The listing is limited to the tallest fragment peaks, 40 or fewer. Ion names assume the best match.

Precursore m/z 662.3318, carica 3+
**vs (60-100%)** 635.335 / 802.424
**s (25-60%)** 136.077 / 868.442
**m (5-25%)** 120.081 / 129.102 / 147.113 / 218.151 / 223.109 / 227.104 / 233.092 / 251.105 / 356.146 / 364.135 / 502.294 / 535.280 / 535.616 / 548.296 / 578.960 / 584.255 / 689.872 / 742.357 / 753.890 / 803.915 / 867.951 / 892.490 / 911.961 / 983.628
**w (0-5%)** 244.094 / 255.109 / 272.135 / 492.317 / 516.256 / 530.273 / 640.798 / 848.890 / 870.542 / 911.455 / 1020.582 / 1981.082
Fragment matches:
- 147.113: y1
- 218.151: y2
- 502.294: y5
- 892.490: y9
- 1020.582: y10
- 753.890: y14++
- 802.424: y15++
- 535.280: y15+++
- 867.951: y16++
- 578.960: y16+++
- 911.455: y17++
- 251.105: b2
- 742.357: b13++
- 129.102: y1-H2O
- 233.092: b2-H2O
- 364.135: b3-H2O
- 223.109: a2
- 227.104: internal PE
- 356.146: internal PEE
- 584.255: internal PEELD
- 120.081: imm F
- 136.077: imm Y
- 535.616: y15+++ 13C
First choice: YSMPEELDKGSFVGNIAK
Conf.: very high, 99%
Runners-up: nothing close
PTMs: none; Theoretical neutral mass: 1983.9612 Da; Error: +6.2 ppm; Explained intensity: 63%; Bond coverage: 9 of 17; From protein: Protocadherin gamma-A5 (PCDHGA5, Q9Y5G8); Protein positions: 33-50; Protein's organism: Homo sapiens; Order not fixed by the main ion series: E5-D8, G10-V13, G14-I16

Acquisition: Sample: Homo sapiens. The proteins had been digested by trypsin. Fragment ions were generated by HCD.